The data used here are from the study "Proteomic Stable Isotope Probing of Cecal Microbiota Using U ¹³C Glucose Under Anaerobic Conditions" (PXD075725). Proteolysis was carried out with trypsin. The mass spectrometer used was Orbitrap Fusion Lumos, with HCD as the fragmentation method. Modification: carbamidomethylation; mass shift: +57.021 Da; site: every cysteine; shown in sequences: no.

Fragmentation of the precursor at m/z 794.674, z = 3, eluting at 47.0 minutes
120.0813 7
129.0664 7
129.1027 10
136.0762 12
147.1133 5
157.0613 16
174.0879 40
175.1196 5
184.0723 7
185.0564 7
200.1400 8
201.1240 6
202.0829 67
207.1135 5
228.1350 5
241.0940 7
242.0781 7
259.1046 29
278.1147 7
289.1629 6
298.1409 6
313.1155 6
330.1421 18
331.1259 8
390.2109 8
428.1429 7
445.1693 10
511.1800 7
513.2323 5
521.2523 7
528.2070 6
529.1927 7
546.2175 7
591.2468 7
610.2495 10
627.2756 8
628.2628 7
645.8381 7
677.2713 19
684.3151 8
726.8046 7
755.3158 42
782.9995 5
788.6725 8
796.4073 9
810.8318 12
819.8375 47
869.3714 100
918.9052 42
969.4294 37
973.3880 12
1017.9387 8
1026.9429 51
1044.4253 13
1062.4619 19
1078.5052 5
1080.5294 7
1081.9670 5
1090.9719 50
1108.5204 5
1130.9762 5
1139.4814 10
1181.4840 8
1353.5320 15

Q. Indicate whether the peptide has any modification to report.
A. No modification to report.

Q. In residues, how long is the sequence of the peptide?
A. Length: 23 residues.

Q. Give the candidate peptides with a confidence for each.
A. {"NSGADTVVEGVGDHACEYMTGGR": "secure"}

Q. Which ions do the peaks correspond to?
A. 175.1196 (y1), 289.1629 (y3), 390.2109 (y4), 521.2523 (y5), 684.3151 (y6), 973.3880 (y8), 1044.4253 (y9), 1181.4840 (y10), 591.2468 (y10²⁺), 1353.5320 (y12), 677.2713 (y12²⁺), 726.8046 (y13²⁺), 755.3158 (y14²⁺), 819.8375 (y15²⁺), 869.3714 (y16²⁺), 918.9052 (y17²⁺), 969.4294 (y18²⁺), 1026.9429 (y19²⁺), 1062.4619 (y20²⁺), 1090.9719 (y21²⁺), 202.0829 (b2), 259.1046 (b3), 330.1421 (b4), 445.1693 (b5), 546.2175 (b6), 810.8318 (y15-H2O²⁺), 1017.9387 (y19-H2O²⁺), 1081.9670 (y21-H2O²⁺), 184.0723 (b2-H2O), 185.0564 (b2-NH3), 241.0940 (b3-H2O), 242.0781 (b3-NH3), 313.1155 (b4-NH3), 428.1429 (b5-NH3), 528.2070 (b6-H2O), 529.1927 (b6-NH3), 627.2756 (b7-H2O), 628.2628 (b7-NH3), 174.0879 (a2), 788.6725 (precursor-H2O³⁺), 129.0664 (internal GA), 201.1240 (internal TV), 331.1259 (internal SGAD), 136.0762 (imm Y)

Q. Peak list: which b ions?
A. b2, b3, b4, b5 and b6.

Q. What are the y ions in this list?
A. y1, y3, y4, y5, y6, y8, y9, y10, y12, y13, y14, y15, y16, y17, y18, y19, y20 and y21.